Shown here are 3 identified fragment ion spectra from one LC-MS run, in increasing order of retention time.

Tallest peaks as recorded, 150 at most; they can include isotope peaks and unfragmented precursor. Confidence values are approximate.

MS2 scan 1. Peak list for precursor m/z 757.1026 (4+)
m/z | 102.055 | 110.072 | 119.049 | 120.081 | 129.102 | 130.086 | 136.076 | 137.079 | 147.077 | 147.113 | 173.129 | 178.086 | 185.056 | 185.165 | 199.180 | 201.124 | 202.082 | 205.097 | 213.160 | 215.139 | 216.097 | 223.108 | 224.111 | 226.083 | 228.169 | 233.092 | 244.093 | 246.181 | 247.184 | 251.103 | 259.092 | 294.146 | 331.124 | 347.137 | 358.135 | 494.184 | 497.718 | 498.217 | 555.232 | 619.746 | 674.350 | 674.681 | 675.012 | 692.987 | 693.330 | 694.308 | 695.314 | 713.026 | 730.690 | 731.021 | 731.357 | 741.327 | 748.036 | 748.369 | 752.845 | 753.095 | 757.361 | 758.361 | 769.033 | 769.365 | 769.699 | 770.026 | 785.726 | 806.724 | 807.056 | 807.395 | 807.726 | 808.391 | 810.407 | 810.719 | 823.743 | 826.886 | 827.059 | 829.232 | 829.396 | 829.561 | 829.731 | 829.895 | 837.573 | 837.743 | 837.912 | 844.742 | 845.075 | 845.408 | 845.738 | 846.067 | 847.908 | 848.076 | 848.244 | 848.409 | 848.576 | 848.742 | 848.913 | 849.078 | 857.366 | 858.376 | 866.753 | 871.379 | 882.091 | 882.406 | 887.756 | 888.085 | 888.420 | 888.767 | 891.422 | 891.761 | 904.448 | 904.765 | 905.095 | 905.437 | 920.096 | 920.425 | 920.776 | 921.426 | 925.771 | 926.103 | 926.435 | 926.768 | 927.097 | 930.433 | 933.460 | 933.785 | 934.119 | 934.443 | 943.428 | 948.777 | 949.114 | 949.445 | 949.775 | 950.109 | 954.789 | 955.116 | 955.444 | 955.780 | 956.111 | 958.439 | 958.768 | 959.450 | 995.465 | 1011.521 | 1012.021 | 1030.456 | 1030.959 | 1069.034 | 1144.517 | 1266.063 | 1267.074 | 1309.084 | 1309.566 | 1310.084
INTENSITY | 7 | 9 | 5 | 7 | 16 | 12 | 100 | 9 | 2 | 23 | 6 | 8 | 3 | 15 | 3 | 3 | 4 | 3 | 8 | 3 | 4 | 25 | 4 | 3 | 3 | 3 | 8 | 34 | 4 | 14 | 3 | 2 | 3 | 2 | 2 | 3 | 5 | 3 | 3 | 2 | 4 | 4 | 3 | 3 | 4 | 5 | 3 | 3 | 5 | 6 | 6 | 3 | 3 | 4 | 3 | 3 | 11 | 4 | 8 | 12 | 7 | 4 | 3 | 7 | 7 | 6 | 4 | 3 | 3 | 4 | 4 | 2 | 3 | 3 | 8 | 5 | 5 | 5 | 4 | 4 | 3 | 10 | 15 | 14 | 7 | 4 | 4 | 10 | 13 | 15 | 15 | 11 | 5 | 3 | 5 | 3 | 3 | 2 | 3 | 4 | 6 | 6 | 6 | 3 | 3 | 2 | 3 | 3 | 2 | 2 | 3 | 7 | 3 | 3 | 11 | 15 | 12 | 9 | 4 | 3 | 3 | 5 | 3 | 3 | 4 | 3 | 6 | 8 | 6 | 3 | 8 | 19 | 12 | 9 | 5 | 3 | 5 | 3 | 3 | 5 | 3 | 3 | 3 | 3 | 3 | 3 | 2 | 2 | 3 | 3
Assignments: 147.113 (y1); 246.181 (y2); 694.308 (y6); 857.366 (y7); 497.718 (y8(2+)); 555.232 (y9(2+)); 619.746 (y10(2+)); 692.987 (y18(3+)); 730.690 (y19(3+)); 769.033 (y20(3+)); 806.724 (y21(3+)); 844.742 (y22(3+)); 887.756 (y23(3+)); 925.771 (y24(3+)); 954.789 (y25(3+)); 251.103 (b2); 494.184 (b4); 129.102 (y1-H2O); 130.086 (y1-NH3); 228.169 (y2-H2O); 930.433 (y8-CH4SO); 1144.517 (y20-NH3(2+)); 233.092 (b2-H2O); 347.137 (b3-H2O); 223.108 (a2); 752.845 (precursor-NH3(4+)); 185.165 (internal VL-CO); 202.082 (internal SN); 213.160 (internal VL); 216.097 (internal NE-CO); 226.083 (internal NE-H2O); 244.093 (internal NE); 259.092 (internal EE); 331.124 (internal SNE); 358.135 (internal NEN); 102.055 (immonium E); 110.072 (immonium H); 136.076 (immonium Y); 137.079 (immonium Y M+1); 224.111 (a2 M+1); 247.184 (y2 M+1); 498.217 (y8(2+) M+1); 695.314 (y6 M+1); 731.021 (y19(3+) M+1); 731.357 (y19(3+) M+2); 753.095 (precursor-NH3(4+) M+1); 769.365 (y20(3+) M+1); 769.699 (y20(3+) M+2); 770.026 (y20(3+) M+3); 807.056 (y21(3+) M+1); 807.395 (y21(3+) M+2); 807.726 (y21(3+) M+3); 845.075 (y22(3+) M+1); 845.408 (y22(3+) M+2); 845.738 (y22(3+) M+3); 858.376 (y7 M+1); 888.085 (y23(3+) M+1); 888.420 (y23(3+) M+2); 926.103 (y24(3+) M+1); 926.435 (y24(3+) M+2); 926.768 (y24(3+) M+3); 955.116 (y25(3+) M+1); 955.444 (y25(3+) M+2); 955.780 (y25(3+) M+3)
Interpretation: YSNENLDLARAQAVLEEDHYGM[Oxidation]EDVK
Match probability: 99%
Modifications: oxidation on M22 | Formula: C128H197N35O48S | Calculated monoisotopic mass: 3024.3771 Da | Protein: Lon protease homolog, mitochondrial (LONP1, P36776) | Measured neutral mass: 3024.381 Da

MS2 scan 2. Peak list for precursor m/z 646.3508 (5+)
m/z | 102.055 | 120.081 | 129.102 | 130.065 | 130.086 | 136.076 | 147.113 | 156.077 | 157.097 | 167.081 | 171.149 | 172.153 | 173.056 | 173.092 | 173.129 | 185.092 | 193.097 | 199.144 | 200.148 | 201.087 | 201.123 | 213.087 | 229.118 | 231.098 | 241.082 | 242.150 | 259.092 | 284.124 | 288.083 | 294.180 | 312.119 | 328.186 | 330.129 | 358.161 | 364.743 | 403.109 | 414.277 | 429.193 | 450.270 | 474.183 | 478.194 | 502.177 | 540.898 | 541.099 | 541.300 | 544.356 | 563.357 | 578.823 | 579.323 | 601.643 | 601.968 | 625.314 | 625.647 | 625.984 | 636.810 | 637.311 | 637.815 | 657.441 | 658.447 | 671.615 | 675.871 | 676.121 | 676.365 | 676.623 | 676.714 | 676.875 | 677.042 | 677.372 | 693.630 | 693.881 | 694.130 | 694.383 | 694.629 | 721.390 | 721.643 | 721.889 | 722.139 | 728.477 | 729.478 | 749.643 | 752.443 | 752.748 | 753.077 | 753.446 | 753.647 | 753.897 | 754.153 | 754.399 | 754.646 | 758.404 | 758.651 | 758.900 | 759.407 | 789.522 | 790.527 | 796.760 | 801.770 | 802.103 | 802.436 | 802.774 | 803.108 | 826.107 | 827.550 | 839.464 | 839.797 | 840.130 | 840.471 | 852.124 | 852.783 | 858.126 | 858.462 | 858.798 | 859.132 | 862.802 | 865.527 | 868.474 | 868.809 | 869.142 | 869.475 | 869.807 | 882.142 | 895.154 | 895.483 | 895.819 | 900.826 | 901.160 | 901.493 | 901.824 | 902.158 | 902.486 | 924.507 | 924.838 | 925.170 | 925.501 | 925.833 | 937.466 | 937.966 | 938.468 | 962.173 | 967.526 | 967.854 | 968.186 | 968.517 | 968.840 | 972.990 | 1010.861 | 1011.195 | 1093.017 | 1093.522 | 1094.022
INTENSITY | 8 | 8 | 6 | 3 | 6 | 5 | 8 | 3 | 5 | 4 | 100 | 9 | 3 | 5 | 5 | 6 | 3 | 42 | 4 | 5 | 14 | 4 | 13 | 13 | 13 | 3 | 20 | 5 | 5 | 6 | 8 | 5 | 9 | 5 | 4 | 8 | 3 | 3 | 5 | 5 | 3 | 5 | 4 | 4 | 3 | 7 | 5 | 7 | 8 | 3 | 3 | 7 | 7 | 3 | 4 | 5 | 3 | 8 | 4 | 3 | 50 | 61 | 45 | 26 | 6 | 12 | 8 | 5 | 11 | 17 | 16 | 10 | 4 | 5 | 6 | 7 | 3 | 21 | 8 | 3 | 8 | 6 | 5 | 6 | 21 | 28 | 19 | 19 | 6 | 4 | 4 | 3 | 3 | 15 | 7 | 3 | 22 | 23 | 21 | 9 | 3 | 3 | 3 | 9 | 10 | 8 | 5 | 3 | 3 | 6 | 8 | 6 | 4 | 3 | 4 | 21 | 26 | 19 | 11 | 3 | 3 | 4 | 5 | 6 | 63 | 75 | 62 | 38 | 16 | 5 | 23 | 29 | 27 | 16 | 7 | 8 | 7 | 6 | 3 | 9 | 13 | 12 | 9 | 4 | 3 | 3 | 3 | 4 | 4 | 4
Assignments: 147.113 (y1); 544.356 (y5); 657.441 (y6); 728.477 (y7); 364.743 (y7(2+)); 827.550 (y8); 414.277 (y8(2+)); 676.714 (y19(3+)); 752.748 (y21(3+)); 801.770 (y22(3+)); 839.464 (y23(3+)); 868.474 (y24(3+)); 900.826 (y25(3+)); 924.507 (y26(3+)); 967.526 (y27(3+)); 199.144 (b2); 328.186 (b3); 625.314 (b6); 129.102 (y1-H2O); 130.086 (y1-NH3); 171.149 (a2); 242.150 (internal AVA); 312.119 (internal EEA-H2O); 330.129 (internal EEA); 358.161 (internal VEE); 102.055 (immonium E); 120.081 (immonium F); 172.153 (a2 M+1); 200.148 (b2 M+1); 658.447 (y6 M+1); 729.478 (y7 M+1); 753.077 (y21(3+) M+1); 802.103 (y22(3+) M+1); 802.436 (y22(3+) M+2); 802.774 (y22(3+) M+3); 839.797 (y23(3+) M+1); 840.130 (y23(3+) M+2); 840.471 (y23(3+) M+3); 868.809 (y24(3+) M+1); 869.142 (y24(3+) M+2); 869.475 (y24(3+) M+3); 901.160 (y25(3+) M+1); 901.493 (y25(3+) M+2); 901.824 (y25(3+) M+3); 924.838 (y26(3+) M+1); 925.170 (y26(3+) M+2); 925.501 (y26(3+) M+3); 967.854 (y27(3+) M+1); 968.186 (y27(3+) M+2); 968.517 (y27(3+) M+3)
Interpretation: VVEEAPSIFLDAETRRAMGEQAVALARAVK
Match probability: 90%
Modifications: none | Formula: C140H235N41O44S | Calculated monoisotopic mass: 3226.7132 Da | Protein: Propionyl-CoA carboxylase alpha chain, mitochondrial (PCCA, P05165) | Measured neutral mass: 3226.718 Da

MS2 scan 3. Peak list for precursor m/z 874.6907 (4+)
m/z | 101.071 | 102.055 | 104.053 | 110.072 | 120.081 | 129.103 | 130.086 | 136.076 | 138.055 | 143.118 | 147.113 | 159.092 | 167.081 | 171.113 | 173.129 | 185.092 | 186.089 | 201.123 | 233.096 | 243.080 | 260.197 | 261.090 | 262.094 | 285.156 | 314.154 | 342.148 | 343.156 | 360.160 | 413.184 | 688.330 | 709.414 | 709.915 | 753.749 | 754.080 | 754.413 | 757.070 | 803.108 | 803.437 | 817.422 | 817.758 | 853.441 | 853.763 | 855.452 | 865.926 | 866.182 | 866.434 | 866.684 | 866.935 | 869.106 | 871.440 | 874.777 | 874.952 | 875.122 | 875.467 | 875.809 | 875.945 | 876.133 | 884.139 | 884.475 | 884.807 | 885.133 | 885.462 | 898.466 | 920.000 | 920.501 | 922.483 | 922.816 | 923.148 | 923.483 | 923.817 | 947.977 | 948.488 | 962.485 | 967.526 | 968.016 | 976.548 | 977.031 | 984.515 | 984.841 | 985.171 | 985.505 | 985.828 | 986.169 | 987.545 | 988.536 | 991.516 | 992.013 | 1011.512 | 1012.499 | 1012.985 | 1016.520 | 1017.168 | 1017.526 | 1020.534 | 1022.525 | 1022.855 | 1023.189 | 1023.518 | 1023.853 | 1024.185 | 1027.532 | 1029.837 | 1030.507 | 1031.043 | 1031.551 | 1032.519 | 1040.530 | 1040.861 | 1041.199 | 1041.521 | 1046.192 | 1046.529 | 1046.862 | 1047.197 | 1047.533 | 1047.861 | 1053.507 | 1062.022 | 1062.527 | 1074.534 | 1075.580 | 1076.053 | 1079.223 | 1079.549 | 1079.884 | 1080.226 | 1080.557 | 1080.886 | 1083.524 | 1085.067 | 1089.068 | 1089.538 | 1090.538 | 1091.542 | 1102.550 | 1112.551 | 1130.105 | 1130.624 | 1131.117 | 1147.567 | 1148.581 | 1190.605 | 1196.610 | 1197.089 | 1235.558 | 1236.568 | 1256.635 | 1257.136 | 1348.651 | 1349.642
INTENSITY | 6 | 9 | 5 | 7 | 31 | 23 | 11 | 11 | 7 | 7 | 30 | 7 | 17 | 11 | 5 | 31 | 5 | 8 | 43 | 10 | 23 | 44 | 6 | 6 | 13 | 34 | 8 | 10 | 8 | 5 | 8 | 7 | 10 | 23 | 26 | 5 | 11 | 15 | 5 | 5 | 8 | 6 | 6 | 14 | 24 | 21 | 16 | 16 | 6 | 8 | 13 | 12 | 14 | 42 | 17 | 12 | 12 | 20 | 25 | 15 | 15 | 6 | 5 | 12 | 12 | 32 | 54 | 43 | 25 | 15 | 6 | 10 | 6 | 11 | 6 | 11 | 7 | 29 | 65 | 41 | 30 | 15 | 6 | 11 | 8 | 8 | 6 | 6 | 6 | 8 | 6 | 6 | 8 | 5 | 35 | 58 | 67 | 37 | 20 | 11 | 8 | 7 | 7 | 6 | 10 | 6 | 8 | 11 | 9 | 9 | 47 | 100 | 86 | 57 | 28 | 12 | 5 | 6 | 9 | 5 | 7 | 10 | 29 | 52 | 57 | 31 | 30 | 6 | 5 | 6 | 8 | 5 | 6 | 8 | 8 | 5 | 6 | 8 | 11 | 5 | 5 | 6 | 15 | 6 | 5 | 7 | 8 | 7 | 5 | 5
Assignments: 147.113 (y1); 260.197 (y2); 709.414 (y13(2+)); 991.516 (y18(2+)); 1075.580 (y20(2+)); 817.422 (y23(3+)); 884.139 (y25(3+)); 922.483 (y26(3+)); 984.515 (y27(3+)); 1022.525 (y28(3+)); 1046.192 (y29(3+)); 1079.223 (y30(3+)); 261.090 (b2); 360.160 (b3); 129.103 (y1-H2O); 130.086 (y1-NH3); 243.080 (b2-H2O); 342.148 (b3-H2O); 413.184 (b4-H2O); 102.055 (a1); 233.096 (a2); 285.156 (internal VAN); 104.053 (immonium M); 120.081 (immonium F); 159.092 (immonium W); 262.094 (b2 M+1); 709.915 (y13(2+) M+1); 817.758 (y23(3+) M+1); 884.475 (y25(3+) M+1); 884.807 (y25(3+) M+2); 922.816 (y26(3+) M+1); 923.148 (y26(3+) M+2); 923.483 (y26(3+) M+3); 984.841 (y27(3+) M+1); 985.171 (y27(3+) M+2); 985.505 (y27(3+) M+3); 992.013 (y18(2+) M+1); 1022.855 (y28(3+) M+1); 1023.189 (y28(3+) M+2); 1023.518 (y28(3+) M+3); 1046.529 (y29(3+) M+1); 1046.862 (y29(3+) M+2); 1047.197 (y29(3+) M+3); 1079.549 (y30(3+) M+1); 1079.884 (y30(3+) M+2); 1080.226 (y30(3+) M+3)
Interpretation: EMVANWDSLRSGPASTFNDRVFASELNAGIIK
Match probability: 90%
Modifications: none | Formula: C153H239N43O49S | Calculated monoisotopic mass: 3494.7253 Da | Protein: Leucine--tRNA ligase, cytoplasmic (LARS1, Q9P2J5) | Measured neutral mass: 3494.734 Da

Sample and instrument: Species of origin: Homo sapiens. Sample conditions: method: Q Exactive, LC-MS/MS. Enzyme used for proteolysis: trypsin. Fragmentation was done with HCD.